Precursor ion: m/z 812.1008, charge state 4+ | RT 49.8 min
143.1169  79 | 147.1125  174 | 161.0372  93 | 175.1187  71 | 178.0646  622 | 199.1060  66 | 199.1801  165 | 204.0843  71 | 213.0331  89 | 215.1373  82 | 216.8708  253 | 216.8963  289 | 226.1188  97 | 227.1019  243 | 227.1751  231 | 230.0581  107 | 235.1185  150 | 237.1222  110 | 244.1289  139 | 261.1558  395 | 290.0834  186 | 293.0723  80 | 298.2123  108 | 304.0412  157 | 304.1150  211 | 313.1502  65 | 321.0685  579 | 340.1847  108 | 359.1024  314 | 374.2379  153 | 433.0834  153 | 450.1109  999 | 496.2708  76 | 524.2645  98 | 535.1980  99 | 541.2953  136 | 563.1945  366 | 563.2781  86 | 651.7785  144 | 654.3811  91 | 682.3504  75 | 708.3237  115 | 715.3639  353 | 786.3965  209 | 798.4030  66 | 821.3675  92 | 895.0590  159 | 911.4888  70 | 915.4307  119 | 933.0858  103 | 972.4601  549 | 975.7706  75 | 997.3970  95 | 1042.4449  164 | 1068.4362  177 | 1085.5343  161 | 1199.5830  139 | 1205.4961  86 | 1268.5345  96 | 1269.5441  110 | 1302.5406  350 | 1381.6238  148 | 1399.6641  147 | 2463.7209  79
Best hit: C(cam)C(cam)ELPALRDEEAC(cam)PELPHAC(cam)SC(cam)SEINK - 90%
PTMs: carbamidomethylation on C1, carbamidomethylation on C2, carbamidomethylation on C13, carbamidomethylation on C20 and carbamidomethylation on C22 | Molecular formula: C130H209N39O48S5 | Bond coverage: 12 of 26 | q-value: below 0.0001 | From protein: Collagen alpha-1(XIV) chain (COL14A1, E1BA17) | Position in protein: 1441-1467 | Protein's organism: Bos taurus | Residues the ladder does not order: P5-C13, P14-E15, C20-E24
Annotated peaks: 147.1125: y1; 244.1289: y2-NH3; 261.1558: y2; 293.0723: a2; 321.0685: b2; 340.1847: internal ELP; 374.2379: y3; 450.1109: b3; 535.1980: a4; 563.1945: b4; 651.7785: y11²⁺; 682.3504: internal PALRDE; 708.3237: y12²⁺; 821.3675: y14²⁺; 895.0590: y23³⁺; 975.7706: y25³⁺; 997.3970: y8; 1068.4362: y9; 1205.4961: y10; 1302.5406: y11

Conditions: The analysed material came from Bos taurus. Experimental condition: material: anterior pituitary; time: 21 weeks of age. The proteins were cleaved with trypsin. MS instrument: Q Exactive HF | fragmentation: HCD.